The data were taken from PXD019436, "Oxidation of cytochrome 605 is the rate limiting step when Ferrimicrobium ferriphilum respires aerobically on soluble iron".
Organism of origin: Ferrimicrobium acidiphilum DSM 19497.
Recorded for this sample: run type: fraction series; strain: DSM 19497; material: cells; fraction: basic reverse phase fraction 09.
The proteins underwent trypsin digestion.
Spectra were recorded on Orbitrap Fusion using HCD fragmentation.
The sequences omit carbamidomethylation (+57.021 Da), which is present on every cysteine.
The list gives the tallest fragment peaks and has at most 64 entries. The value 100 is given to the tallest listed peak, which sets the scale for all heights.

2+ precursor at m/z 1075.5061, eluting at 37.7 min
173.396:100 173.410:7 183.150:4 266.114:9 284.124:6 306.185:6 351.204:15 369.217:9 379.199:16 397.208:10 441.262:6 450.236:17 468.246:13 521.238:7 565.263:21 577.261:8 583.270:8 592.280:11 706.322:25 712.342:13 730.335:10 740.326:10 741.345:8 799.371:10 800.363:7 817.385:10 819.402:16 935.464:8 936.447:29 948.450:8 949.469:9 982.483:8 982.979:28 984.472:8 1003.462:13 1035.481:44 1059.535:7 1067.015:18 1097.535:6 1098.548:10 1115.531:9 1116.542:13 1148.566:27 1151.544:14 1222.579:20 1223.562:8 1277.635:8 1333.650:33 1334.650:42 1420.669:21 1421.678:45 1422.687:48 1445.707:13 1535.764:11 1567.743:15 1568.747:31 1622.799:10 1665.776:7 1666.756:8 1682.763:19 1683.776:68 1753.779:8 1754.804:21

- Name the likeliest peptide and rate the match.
  EGPLADFSGQISEINADQMK
Estimated confidence: 0.99

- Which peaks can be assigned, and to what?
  {"b3-H2O": 266.11, "b3": 284.12, "b4-H2O": 379.20, "b4": 397.21, "b5-H2O": 450.24, "b5": 468.25, "y4": 521.24, "b6-H2O": 565.26, "b6": 583.27, "y5": 592.28, "y6": 706.32, "b7-H2O": 712.34, "b7": 730.34, "b8-H2O": 799.37, "b8": 817.39, "y7": 819.40, "y8": 948.45, "y18++": 982.48, "y9": 1035.48, "precursor-NH3++": 1067.02, "b11-H2O": 1097.54, "b11": 1115.53, "y10": 1148.57, "y12": 1333.65, "y12 M+1": 1334.65, "y13": 1420.67, "y14": 1567.74, "y15": 1682.76, "y16": 1753.78}

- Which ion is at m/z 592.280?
  Assignment for m/z 592.280: y5, i.e. the last 5 residues (ADQMK), charge 1+.